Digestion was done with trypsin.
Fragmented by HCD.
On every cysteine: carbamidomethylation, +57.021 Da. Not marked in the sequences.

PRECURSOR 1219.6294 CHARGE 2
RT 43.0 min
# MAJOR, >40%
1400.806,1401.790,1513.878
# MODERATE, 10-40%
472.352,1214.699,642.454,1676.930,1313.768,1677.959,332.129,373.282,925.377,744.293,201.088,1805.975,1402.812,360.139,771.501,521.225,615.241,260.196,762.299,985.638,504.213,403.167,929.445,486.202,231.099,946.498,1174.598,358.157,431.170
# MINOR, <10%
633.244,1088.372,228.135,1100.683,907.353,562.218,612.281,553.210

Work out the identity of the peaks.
{"y2 +LK": 260.196, "y3 +I": 373.282, "y4 +V": 472.352, "y6 +GI": 642.454, "y7 +E": 771.501, "y9 +TL": 985.638, "y11 +ND": 1214.699, "y12 +V": 1313.768, "y13 +S": 1400.806, "y14 +I": 1513.878, "y15 +Y": 1676.930, "y16 +E": 1805.975, "b2 +AE": 201.088, "b3 +M": 332.129, "b4 +A": 403.167, "b5 +T": 504.213, "b6 +E": 633.244, "b7 +E": 762.299, "b8 +Y": 925.377, "b5-H2O": 486.202, "b6-H2O": 615.241, "b7-H2O": 744.293, "b8-H2O": 907.353, "int TE": 231.099, "int TEE": 360.139}

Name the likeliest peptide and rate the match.
AEMATEEYISVNDTLEGIVILK
Estimated probability: 99%
Other possibilities: none found

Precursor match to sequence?
With a calculated m/z of 1219.6222, the error comes to +5.9 ppm.